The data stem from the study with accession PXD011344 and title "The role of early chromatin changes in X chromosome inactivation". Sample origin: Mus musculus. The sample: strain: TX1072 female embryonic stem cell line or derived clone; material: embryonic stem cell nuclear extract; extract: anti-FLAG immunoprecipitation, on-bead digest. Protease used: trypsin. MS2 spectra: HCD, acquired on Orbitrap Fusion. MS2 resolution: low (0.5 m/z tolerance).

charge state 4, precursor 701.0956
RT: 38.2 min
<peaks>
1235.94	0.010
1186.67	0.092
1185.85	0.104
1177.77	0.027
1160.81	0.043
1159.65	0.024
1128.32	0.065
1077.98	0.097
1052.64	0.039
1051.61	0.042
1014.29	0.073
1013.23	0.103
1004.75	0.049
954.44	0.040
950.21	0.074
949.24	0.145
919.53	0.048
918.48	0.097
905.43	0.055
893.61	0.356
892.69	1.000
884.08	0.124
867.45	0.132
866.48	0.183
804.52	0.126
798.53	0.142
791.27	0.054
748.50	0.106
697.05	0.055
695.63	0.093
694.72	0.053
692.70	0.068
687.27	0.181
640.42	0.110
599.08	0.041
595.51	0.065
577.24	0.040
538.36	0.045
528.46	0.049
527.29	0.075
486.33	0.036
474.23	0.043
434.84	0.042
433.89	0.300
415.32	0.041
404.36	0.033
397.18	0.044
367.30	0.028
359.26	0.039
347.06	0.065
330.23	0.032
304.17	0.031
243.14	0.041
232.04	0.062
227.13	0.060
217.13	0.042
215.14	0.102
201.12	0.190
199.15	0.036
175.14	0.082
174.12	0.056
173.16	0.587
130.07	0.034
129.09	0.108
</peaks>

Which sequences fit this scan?
TVCQDTEQLPGPRPIDGQPELSQHR, 99%

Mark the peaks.
175.14	y1
527.29	y4
640.42	y5
866.48	y7
433.89	y7²⁺
1051.61	y9
892.69	y16²⁺
949.24	y17²⁺
1013.23	y18²⁺
1077.98	y19²⁺
1128.32	y20²⁺
1185.85	y21²⁺
201.12	b2
304.17	b3
905.43	b8
173.16	a2

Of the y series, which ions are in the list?
y1, y4, y5, y7, y9, y16, y17, y18, y19, y20 and y21.